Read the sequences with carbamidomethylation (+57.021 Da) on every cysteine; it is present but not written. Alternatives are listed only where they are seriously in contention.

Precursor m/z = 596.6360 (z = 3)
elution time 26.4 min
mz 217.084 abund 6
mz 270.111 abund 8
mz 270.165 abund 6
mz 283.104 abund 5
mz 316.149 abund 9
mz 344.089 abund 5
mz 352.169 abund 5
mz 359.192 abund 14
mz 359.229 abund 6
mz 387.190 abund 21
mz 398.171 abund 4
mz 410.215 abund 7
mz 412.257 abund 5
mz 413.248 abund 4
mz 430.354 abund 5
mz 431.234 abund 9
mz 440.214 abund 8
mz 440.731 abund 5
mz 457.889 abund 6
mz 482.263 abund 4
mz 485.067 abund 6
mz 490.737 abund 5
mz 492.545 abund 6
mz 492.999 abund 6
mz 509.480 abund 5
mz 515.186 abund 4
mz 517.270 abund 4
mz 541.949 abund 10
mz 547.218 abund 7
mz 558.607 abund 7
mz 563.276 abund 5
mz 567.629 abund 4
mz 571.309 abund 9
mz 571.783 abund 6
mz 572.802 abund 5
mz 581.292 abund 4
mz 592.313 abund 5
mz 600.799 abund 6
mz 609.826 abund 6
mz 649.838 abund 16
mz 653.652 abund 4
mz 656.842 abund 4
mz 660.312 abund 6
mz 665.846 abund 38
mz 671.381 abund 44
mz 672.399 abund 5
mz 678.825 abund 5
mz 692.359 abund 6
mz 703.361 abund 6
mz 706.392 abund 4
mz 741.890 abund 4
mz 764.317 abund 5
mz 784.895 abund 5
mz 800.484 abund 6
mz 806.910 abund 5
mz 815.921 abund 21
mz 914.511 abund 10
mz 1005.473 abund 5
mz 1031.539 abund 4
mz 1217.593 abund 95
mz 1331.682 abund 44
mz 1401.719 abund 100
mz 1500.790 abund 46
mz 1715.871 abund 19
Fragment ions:
- y6, 671.38
- y8 +DK, 914.51
- y11 +GMD, 1217.59
- y12++ +I, 665.85
- y13 +A, 1401.72
- y14 +V, 1500.79
- b4, 387.19
- b6 +AI, 571.31
- y10-H2O++, 571.78
- y11-NH3++, 600.80
- y12-H2O++, 656.84
- y13-H2O++, 692.36
- y14-H2O++, 741.89
- y15-NH3++, 806.91
- b3-H2O, 270.11
- b5-H2O, 440.21
- a4, 359.19
- int(SE), 217.08
- int(SEV), 316.15
Peptide call: ASEVAIGMDDKPSQALR
ID confidence: 90%
Cleavages seen: 6 of 16 | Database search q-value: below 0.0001 | Protein match: Phosphate acyltransferase (plsX, Q57DX5) | Position in protein: 61-77 | Organism: Brucella abortus | Observed mass: 1786.886 Da

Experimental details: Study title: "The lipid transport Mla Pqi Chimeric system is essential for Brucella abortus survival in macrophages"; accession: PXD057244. Organism(s): Brucella abortus. The sample: material: cell lysate; extract: Strep-tag affinity pull-down of MpcA (MagStrep XT beads). Enzymatic digestion was performed using trypsin. Instrument for these spectra: timsTOF Pro.